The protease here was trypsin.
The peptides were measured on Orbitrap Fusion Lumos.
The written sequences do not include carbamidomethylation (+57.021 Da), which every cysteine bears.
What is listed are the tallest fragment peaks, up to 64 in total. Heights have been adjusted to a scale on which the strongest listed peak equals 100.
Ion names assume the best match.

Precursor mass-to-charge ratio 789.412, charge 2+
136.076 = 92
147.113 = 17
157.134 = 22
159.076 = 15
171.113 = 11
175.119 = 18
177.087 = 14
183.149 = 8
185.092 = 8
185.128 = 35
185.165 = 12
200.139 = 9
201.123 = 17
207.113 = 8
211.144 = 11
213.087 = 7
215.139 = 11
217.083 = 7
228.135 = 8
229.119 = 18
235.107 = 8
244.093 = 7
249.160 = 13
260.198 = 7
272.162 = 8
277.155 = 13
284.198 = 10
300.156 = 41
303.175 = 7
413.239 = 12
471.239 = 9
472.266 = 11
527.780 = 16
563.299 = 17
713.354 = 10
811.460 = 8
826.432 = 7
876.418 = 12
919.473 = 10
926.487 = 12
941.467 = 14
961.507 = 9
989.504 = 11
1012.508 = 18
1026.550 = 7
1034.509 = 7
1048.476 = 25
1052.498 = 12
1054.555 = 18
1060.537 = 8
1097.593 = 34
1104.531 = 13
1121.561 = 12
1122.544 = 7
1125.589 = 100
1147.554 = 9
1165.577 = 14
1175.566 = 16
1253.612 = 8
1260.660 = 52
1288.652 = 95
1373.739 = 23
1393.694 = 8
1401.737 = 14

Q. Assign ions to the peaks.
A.
136.076: imm(Y)
157.134: a2
159.076: y2-H2O
177.087: y2
185.128: b2
201.123: internal-DL-CO
207.113: internal-AY-CO
229.119: internal-DL
235.107: internal-AY
244.093: internal-DQ
249.160: internal-YL-CO
272.162: a3
277.155: internal-YL
300.156: b3
413.239: b4
527.780: b9++
563.299: b10++
811.460: b7
926.487: b8
1026.550: a9
1052.498: y9
1054.555: b9
1097.593: a10
1125.589: b10
1165.577: y10
1260.660: y11-H2O
1288.652: b11
1373.739: a12
1393.694: y12
1401.737: b12

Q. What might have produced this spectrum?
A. LADLLERDQAYLAS
P(correct): 99%
Could also be: -

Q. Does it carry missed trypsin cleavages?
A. Uncut after R7; total 1.

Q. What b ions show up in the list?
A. b2, b3, b4, b7, b8, b9, b10, b11 and b12.

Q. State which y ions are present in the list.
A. y2, y9, y10 and y12.

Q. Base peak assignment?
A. Peak at m/z 1125.589, assigned b10: the first 10 residues (LADLLERDQA), charge 1+.